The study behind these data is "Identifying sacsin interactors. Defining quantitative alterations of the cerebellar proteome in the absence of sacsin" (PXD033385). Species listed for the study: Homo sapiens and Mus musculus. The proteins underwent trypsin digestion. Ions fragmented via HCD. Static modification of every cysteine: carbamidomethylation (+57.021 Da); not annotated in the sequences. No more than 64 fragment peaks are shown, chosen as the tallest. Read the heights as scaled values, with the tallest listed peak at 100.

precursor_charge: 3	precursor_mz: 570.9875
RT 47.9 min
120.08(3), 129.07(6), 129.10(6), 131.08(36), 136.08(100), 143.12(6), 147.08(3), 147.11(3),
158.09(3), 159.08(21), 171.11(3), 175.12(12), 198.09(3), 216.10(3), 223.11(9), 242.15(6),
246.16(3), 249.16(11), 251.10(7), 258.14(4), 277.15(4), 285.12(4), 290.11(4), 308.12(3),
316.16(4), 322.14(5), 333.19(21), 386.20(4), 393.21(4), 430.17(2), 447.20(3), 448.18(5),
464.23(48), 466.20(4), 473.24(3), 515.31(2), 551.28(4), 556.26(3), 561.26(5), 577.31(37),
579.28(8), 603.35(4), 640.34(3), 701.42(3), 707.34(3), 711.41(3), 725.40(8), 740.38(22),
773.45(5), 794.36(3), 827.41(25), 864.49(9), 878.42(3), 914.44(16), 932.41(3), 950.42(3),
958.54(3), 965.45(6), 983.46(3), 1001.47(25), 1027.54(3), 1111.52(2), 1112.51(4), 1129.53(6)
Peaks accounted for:
m/z 147.11: y1
m/z 603.35: y6
m/z 773.45: y8
m/z 958.54: y10
m/z 242.15: b2
m/z 640.34: b6
m/z 129.10: y1-18
m/z 258.14: y3-17
m/z 473.24: y5-17
Shortlist:
#1 LQQVNGLGQGLIQSAGK: strong
Explained intensity: 6%
Bond coverage: 6 of 16
Further peaks fit a co-eluting peptide: SAYSGLQSSSYLMSAR [z=3] - b2 159.08, y1 175.12, y2 246.16, b3 322.14, y3 333.19, y4 464.23, y5 577.31, b7 707.34, y6 740.38, y7 827.41, y8 914.44, y9 1001.47, y10 1129.53